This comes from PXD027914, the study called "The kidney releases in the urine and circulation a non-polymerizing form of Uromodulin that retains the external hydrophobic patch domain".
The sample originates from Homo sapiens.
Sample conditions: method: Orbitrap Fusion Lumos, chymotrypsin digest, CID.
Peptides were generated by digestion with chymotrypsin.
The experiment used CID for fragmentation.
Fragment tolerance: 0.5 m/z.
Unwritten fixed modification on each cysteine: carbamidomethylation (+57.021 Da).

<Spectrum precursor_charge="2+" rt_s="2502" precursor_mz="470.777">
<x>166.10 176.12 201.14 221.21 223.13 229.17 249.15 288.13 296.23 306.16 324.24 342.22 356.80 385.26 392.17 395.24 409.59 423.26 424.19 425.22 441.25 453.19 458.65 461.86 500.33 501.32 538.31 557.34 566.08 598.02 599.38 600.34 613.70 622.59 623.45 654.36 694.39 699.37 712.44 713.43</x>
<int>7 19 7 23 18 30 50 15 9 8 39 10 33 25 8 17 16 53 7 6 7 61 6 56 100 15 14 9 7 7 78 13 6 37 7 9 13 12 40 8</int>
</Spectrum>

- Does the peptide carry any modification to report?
  None to report.

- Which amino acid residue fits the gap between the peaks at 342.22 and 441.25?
  Subtraction gives 99.03, which matches the residue mass of valine (V) (99.07).

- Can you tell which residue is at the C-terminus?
  Leucine or isoleucine, symbol L/I.

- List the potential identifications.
  EVIVDRPL
Certainty: secure

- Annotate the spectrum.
  201.14 a2; 229.17 y2 or b2; 324.24 b3-H2O; 342.22 b3; 356.80 y6++ or b6++; 385.26 y3; 423.26 b4-H2O; 424.19 b4-H2O 13C; 441.25 b4; 461.86 precursor-H2O++; 500.33 y4; 501.32 y4 13C; 538.31 b5-H2O; 599.38 y5; 600.34 y5 13C; 694.39 b6-H2O; 712.44 y6; 713.43 y6 13C